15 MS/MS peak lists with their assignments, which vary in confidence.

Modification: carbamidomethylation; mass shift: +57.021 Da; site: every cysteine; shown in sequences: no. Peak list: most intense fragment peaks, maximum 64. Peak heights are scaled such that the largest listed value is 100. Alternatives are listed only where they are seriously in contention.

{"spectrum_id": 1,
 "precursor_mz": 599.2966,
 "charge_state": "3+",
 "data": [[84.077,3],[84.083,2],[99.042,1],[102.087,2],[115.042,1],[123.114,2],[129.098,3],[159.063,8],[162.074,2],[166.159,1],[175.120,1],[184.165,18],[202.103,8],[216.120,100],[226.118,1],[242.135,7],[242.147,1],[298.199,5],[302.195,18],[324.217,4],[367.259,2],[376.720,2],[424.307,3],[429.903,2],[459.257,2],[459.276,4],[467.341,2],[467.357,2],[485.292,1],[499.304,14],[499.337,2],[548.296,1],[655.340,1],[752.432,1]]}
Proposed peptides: unassigned

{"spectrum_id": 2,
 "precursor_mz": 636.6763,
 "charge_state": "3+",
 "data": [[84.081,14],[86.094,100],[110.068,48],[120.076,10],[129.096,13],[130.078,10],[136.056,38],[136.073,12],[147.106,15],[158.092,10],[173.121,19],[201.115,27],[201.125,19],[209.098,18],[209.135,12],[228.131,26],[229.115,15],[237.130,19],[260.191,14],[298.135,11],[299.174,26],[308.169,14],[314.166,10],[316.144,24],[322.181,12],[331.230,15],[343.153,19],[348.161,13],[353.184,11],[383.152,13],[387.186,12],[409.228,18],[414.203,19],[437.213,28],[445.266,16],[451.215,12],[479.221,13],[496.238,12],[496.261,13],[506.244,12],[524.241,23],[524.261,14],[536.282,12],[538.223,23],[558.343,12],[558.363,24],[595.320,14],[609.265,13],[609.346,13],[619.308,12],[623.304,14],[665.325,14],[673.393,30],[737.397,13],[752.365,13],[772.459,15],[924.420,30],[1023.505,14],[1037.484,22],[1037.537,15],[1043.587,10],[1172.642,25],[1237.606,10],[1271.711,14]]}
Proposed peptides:
1. LSDLAHVEGDVVDLNALK - fairly high
Peak assignments:
ion	m/z
immonium L/I	86.094
y6	673.393
int(DLAH)	437.213
int(LNA)	299.174
y5	558.363
b10	1037.484
b2	201.125
y3	331.230
y7	772.459
immonium K-NH3	84.081
b6-H2O	619.308
int(SDLA)	387.186
b3-H2O	298.135
y10	1043.587

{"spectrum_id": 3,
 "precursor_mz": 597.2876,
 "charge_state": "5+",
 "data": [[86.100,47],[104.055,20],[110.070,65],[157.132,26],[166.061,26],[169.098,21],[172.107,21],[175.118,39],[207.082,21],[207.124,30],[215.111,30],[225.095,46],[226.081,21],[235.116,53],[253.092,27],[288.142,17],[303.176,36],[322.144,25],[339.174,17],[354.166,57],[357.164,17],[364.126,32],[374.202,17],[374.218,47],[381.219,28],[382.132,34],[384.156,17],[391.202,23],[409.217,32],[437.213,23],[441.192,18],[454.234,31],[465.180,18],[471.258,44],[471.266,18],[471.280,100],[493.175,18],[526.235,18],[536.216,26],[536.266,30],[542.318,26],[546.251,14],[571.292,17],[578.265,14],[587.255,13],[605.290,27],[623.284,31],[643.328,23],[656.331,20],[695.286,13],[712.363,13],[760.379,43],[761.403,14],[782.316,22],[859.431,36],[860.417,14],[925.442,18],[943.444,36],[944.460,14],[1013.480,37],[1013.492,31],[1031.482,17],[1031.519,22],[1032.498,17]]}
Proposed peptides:
1. ALSHPHSVDSLPTSANQEDHVSMAPAAGR - fairly high
Peak assignments:
ion	m/z
immonium H	110.070
y4	374.218
y8	760.379
y1	175.118
b10-H2O	1013.480
y9	859.431
y3	303.176
int(EDH)	382.132
int(EDH-H2O)	364.126
b4	409.217
y5-NH3	454.234
y2-NH3	215.111
a2	157.132
b4-H2O	391.202
b6	643.328
y7-NH3	656.331
immonium M	104.055
y5	471.266
b10	1031.482
b9	944.460
b7-H2O	712.363

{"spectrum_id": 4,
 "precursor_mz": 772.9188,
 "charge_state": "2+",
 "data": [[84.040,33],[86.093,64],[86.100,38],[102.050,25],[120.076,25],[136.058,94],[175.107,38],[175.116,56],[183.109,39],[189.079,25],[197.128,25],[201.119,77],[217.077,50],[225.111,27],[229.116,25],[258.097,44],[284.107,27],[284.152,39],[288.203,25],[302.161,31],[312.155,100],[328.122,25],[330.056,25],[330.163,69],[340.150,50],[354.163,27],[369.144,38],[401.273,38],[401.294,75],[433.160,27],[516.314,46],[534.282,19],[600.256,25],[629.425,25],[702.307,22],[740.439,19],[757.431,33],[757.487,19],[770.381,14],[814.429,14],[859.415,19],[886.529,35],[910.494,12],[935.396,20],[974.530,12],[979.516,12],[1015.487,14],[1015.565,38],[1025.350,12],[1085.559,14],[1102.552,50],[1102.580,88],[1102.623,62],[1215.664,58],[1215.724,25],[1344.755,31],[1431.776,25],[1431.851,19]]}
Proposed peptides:
1. ISELSEEQIDILR - high
Peak assignments:
ion	m/z
b3-H2O	312.155
y9	1102.580
b2	201.119
y3	401.294
b3	330.163
y10	1215.664
y1	175.116
y4	516.314
y2	288.203
y6-NH3	740.439
y9-NH3	1085.559

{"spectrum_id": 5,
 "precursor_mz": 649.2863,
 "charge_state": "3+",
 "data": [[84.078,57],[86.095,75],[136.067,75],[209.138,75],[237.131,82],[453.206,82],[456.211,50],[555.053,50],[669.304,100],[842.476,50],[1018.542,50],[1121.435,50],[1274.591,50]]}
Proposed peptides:
1. HVDTVCISSYDHDNQR - low
Peak assignments:
ion	m/z
y5	669.304
b2	237.131
b4	453.206
a2	209.138
immonium L/I	86.095

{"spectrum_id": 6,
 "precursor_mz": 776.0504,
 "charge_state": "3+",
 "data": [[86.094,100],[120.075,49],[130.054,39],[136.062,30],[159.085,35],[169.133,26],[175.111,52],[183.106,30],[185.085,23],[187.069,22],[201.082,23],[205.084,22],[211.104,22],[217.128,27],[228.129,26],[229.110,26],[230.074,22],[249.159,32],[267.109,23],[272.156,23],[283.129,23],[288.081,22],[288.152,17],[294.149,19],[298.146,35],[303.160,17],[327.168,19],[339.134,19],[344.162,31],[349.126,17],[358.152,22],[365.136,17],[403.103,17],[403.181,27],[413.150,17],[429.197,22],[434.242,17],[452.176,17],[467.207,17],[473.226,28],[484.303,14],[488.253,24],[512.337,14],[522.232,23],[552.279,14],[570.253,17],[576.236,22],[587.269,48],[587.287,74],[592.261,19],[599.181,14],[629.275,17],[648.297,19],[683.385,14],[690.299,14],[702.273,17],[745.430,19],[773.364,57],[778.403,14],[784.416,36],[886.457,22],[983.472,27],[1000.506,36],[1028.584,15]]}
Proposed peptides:
1. LIDDGDDAVAEVLNLWPEADR - low
Peak assignments:
ion	m/z
immonium L/I	86.094
y5	587.287
y6	773.364
y3-NH3	344.162
y8-NH3	983.472
int(DDG)	288.081
y7	886.457
y5-NH3	570.253
b6	629.275

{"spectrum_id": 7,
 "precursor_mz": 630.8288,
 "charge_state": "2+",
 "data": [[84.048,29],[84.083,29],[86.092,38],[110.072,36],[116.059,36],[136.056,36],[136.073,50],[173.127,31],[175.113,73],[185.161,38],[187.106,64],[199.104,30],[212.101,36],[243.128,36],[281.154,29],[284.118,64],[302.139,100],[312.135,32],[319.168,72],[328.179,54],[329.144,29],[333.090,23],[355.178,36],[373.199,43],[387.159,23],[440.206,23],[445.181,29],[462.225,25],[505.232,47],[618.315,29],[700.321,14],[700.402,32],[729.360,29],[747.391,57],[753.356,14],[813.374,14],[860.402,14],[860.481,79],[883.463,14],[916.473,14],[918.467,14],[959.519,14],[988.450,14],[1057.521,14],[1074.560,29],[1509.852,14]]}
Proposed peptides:
1. VSDVIEIADGSR - fairly high
Peak assignments:
ion	m/z
b3	302.139
y3	319.168
b2	187.106
b3-H2O	284.118
y5	505.232
y7-H2O	729.360
y10	1074.560
y6	618.315
y9	959.519
y10-NH3	1057.521

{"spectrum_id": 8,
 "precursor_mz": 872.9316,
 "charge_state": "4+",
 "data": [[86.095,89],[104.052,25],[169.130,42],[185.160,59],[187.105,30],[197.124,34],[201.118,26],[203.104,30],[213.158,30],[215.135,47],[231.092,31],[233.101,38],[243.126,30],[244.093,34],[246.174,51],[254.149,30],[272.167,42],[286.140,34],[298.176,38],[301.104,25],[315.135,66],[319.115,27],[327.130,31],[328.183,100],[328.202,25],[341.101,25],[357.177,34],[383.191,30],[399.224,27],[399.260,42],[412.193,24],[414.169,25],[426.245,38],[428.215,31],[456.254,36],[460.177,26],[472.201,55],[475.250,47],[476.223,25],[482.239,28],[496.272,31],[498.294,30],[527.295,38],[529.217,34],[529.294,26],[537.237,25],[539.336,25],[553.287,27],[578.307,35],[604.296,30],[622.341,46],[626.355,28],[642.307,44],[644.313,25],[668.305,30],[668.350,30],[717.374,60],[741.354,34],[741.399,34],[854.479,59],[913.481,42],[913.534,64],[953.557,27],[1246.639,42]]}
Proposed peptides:
1. LVDVAQDLVVTEDDCGTLEGITMTPVIEGGDVK - fairly high
Peak assignments:
ion	m/z
b3	328.183
immonium L/I	86.095
y7	717.374
b8	854.479
y5	475.250
y9	913.481
y12	1246.639
int(TPV)	298.176
int(DVA)	286.140
int(EGG)	244.093
int(QDL)	357.177
int(AQDL)	428.215
b2	213.158
b5	498.294
y6	604.296
b6	626.355
int(VIEG)	399.224
immonium M	104.052

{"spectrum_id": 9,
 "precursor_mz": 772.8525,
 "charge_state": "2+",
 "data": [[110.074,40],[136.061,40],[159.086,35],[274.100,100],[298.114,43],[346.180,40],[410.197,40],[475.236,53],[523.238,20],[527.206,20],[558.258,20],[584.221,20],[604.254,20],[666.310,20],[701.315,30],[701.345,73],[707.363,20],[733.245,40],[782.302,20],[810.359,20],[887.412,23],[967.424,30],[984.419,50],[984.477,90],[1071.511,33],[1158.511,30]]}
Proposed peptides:
1. TGDLSSPWPEEGNR - fairly high
Peak assignments:
ion	m/z
b3	274.100
y3	346.180
y8-NH3	967.424
y6	701.315
y10	1158.511
int(PEEGN)	527.206
y5	604.254

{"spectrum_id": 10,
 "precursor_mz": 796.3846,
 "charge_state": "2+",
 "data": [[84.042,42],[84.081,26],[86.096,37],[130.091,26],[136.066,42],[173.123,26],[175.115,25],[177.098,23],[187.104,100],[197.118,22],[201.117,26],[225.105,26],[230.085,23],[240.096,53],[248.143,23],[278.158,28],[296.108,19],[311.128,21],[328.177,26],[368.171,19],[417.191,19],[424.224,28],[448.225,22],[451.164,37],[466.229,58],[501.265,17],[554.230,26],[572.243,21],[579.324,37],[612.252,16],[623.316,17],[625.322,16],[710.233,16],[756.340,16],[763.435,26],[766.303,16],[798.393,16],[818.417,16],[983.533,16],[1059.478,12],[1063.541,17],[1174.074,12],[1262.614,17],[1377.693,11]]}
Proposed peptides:
1. DVNDEQQALISTMK - fairly high
Peak assignments:
ion	m/z
y4	466.229
immonium L/I	86.096
y5	579.324
y2	278.158
immonium K-NH3	84.081
y7	763.435
y4-H2O	448.225
y11-H2O^2	623.316
y12	1377.693

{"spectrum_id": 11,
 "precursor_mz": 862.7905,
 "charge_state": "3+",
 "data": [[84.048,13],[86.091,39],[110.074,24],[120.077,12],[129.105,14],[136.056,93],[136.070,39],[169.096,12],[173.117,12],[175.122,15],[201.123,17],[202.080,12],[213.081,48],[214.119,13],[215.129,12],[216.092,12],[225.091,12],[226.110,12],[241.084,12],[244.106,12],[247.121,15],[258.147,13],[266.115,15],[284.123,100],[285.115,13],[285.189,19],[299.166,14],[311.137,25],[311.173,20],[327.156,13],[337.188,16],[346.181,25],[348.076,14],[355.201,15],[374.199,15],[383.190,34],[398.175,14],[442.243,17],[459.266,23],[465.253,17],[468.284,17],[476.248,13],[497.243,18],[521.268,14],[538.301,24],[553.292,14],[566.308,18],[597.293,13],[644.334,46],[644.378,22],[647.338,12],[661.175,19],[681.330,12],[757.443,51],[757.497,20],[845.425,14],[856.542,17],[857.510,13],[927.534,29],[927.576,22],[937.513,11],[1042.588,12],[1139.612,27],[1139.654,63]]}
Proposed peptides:
1. GVGVYFVSQNPADIPDAVLGQLGNR - fairly high
Peak assignments:
ion	m/z
y9	927.534
y11	1139.612
y3	346.181
y4	459.266
y4-NH3	442.243
y1	175.122
b5	476.248
b3	214.119

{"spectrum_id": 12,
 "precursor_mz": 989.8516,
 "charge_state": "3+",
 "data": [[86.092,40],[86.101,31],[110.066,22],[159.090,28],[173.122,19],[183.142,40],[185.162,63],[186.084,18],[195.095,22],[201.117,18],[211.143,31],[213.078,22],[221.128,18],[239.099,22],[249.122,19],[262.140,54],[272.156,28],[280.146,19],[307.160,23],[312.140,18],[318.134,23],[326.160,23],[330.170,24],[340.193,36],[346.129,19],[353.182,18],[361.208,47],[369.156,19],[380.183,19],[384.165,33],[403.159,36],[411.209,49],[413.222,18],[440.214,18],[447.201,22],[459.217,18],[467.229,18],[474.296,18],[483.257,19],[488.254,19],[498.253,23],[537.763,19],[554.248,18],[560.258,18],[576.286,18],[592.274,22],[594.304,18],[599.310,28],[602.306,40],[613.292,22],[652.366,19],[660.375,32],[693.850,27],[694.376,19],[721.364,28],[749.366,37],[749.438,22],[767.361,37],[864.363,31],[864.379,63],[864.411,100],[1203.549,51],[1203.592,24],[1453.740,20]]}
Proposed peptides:
1. IVPPSASATHDPLEVTVETFSEWIVDK - low
Peak assignments:
ion	m/z
a2	185.162
y2	262.140
y3	361.208
y5	660.375
immonium W	159.090
y12	1453.740
b7	652.366
y4	474.296

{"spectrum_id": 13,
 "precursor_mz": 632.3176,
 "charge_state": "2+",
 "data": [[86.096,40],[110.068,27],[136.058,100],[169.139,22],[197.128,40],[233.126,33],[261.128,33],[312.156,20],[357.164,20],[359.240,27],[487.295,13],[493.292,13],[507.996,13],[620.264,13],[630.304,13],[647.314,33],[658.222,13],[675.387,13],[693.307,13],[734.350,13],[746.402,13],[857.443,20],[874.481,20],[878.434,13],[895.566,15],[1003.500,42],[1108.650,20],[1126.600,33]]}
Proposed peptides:
1. M[+15.9949]LEQVCQLAR - fairly high
Peak assignments:
ion	m/z
y8	1003.500
immonium L/I	86.096
b2-CH4SO	197.128
b2	261.128
y3	359.240
y7-NH3	857.443
y4	487.295
y5-NH3	630.304
y6	746.402

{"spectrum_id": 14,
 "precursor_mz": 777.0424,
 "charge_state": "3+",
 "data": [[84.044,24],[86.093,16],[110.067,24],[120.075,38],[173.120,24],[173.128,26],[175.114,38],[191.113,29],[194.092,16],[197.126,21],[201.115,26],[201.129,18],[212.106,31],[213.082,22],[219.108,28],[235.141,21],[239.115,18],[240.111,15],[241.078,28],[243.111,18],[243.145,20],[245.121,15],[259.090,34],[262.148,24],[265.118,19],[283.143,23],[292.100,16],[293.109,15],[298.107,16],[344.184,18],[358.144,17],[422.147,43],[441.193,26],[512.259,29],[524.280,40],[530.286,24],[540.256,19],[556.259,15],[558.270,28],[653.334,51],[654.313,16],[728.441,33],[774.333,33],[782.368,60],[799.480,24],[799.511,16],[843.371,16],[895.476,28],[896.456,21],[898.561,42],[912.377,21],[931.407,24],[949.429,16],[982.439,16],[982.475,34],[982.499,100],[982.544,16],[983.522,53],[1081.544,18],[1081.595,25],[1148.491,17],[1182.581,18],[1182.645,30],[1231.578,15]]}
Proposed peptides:
1. FATTHTDSSAQTVSLEEYVSR - fairly high
Peak assignments:
ion	m/z
y6	782.368
y5	653.334
y4	524.280
y1	175.114
y8	982.475
b7	774.333
a2	191.113
b2	219.108
b5	558.270
immonium E-H2O	84.044
y2	262.148
b5-H2O	540.256
y3-NH3	344.184
y9	1081.544
y10	1182.581
immonium L/I	86.093
b8-H2O	843.371
y2-NH3	245.121

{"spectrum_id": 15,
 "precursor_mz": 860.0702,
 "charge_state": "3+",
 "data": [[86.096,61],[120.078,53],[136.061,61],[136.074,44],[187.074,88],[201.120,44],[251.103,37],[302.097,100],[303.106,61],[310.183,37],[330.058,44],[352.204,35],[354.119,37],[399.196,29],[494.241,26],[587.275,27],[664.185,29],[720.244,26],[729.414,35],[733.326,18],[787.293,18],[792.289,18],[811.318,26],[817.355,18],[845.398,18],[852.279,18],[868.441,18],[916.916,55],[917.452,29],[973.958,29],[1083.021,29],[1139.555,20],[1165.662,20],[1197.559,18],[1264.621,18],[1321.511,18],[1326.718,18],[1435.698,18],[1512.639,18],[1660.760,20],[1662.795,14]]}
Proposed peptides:
1. DADIFAIGDCASCARPEGGFVPPR - low
Peak assignments:
ion	m/z
b3	302.097
b2	187.074
immonium L/I	86.096
y17^2	916.916
immonium F	120.078
y3-NH3	352.204
y7	729.414
y15	1660.760

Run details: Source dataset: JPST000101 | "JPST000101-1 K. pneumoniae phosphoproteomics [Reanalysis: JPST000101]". Sample from Klebsiella pneumoniae. Phosphoproteomics of bacteria using a phosphopeptide enrichment protocol designed to identify over 1000 phosphopeptides from a single bacterial sample, used to define serine/threonine phosphorylation motifs. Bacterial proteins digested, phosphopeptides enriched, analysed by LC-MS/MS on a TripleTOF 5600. Protease: trypsin. Mass spectrometer used: TripleTOF 5600.